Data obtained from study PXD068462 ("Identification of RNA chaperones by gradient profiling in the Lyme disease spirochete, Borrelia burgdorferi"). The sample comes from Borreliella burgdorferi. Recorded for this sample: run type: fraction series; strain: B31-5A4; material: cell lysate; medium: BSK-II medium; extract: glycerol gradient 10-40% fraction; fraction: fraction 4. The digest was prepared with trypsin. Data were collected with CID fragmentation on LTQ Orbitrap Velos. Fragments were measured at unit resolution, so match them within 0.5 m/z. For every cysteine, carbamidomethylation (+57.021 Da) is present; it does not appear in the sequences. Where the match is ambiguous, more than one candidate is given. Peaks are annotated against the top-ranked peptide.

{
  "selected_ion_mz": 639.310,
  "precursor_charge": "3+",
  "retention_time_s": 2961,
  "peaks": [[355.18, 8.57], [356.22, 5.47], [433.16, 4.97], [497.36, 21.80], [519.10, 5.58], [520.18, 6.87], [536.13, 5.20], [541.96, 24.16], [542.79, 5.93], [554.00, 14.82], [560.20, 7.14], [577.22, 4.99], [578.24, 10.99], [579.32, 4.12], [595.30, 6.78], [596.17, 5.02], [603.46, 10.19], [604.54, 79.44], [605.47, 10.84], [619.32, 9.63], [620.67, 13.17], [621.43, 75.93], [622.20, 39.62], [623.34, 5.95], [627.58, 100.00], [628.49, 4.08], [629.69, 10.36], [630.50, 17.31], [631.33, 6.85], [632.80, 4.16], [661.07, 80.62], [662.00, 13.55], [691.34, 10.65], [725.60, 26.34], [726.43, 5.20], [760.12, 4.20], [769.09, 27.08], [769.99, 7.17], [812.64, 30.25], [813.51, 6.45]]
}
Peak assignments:
497.36  y10++
554.00  y11++ +I
604.54  y12++ +T
661.07  y13++ +I
725.60  y14++ +E
769.09  y15++ +S
812.64  y16++ +S
541.96  y16+++
627.58  b11++
578.24  b5-H2O
691.34  b6-H2O
579.32  b5-H2O iso1
Best match: EYSSEITIESDGKSVSGK
Confidence: almost certain
Mods: none
Formula: C80H130N20O34
Matched intensity: 58%
From protein: Phosphocarrier protein HPr (ptsH, O51507)
Residues: 28-45
Taxon: Borreliella burgdorferi
Measured neutral mass: 1914.908 Da
Order not shown by the fragments: E1-Y2, E9-D11, G12-K18